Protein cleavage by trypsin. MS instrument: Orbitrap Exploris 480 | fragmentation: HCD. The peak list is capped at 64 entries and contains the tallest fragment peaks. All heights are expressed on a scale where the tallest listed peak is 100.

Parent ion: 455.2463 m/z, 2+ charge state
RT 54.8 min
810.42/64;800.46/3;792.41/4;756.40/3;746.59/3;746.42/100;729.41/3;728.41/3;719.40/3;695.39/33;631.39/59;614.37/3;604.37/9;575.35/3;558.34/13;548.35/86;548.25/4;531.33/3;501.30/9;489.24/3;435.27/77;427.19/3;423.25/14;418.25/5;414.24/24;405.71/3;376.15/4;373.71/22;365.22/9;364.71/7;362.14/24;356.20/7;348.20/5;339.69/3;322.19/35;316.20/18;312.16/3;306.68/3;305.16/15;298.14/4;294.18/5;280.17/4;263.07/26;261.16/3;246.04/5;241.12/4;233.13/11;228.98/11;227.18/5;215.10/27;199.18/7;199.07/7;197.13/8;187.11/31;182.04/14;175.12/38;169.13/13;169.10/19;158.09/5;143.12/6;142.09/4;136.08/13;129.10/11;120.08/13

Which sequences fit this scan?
{"VDM[Oxidation]IIFR": "secure, 99%"}

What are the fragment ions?
y6-CH4SO at 746.42, y4 at 548.35, y3 at 435.27, y6 at 810.42, y5-CH4SO at 631.39, y1 at 175.12, y2 at 322.19, y5 at 695.39, a2 at 187.11, b2 at 215.10, DM[Oxidation] internal at 263.07, b3 at 362.14, y6-CH4SO^2 at 373.71, y5-CH4SO^2 at 316.20, y2-NH3 at 305.16, prec-CH4SO^2 at 423.25, immonium F at 120.08, II-CO internal at 199.18, y5^2 at 348.20, y1-NH3 at 158.09, II internal at 227.18, y3-NH3 at 418.25, DM[Oxidation]I internal at 376.15, b3-CH4SO at 298.14, y6-H2O at 792.41, IF internal at 261.16, y4-NH3 at 531.33, y6^2 at 405.71, y5-NH3^2 at 339.69, DM[Oxidation]II internal at 489.24

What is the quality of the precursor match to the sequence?
Calculated m/z: 455.2468; error: -1.0 ppm.

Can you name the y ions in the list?
y1, y2, y3, y4, y5 and y6.

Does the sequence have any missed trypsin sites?
No.